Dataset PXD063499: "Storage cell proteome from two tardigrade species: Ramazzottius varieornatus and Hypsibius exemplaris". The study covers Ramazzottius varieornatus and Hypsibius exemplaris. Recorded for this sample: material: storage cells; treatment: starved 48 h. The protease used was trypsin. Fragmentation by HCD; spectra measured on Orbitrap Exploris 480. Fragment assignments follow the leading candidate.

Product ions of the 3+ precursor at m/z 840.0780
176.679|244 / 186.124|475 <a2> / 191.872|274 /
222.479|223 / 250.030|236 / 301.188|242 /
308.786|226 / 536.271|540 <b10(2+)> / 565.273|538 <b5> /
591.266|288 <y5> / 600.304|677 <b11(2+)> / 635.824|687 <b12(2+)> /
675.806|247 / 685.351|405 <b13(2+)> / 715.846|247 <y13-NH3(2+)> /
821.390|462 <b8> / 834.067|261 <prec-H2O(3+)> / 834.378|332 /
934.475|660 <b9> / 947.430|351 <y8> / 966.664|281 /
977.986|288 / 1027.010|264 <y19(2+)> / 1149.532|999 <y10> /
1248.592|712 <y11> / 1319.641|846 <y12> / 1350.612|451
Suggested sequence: NVDHVANAIHQAVTTIQDDDVDK
Certainty: probable, 90%
Mods: none | Protein's organism: Ramazzottius varieornatus | Precursor neutral mass: 2517.212 Da | Residues the ladder does not order: N1-H4, A6-A8, I16-D18, D19-K23